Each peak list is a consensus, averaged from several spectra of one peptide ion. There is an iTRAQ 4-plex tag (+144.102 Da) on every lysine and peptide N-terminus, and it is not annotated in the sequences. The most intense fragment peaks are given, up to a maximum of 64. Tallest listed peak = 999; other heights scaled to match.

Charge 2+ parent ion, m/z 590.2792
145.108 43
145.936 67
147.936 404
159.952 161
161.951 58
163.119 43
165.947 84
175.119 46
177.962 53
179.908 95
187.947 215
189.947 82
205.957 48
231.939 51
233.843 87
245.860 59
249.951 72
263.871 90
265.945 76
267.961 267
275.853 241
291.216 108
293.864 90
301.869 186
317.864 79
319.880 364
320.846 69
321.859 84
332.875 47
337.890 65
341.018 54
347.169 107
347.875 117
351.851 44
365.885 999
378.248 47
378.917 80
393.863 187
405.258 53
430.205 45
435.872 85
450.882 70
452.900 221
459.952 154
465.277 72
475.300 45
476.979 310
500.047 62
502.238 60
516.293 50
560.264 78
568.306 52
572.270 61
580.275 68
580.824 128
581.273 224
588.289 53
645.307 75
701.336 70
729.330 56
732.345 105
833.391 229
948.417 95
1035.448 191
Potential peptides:
- SDTSGHFER [90%]
PTMs: only the fixed ones
Formula: C46[13C]3H74N15[15N]O18
Monoisotopic mass: 1178.5438 Da
Cleavages seen: 7 of 8
Residues whose order the peaks leave open: F7-E8
Ions assigned: 175.12 [y1], 588.29 [y4], 645.31 [y5], 732.35 [y6], 833.39 [y7], 948.42 [y8], 347.17 [b2], 729.33 [b6], 430.21 [b3-H2O], 701.34 [a6], 581.27 [prec-H2O(2+)], 145.11 [whole tag]

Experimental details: The sample was sourced from Plasmodium falciparum. Fragment ions were generated by HCD.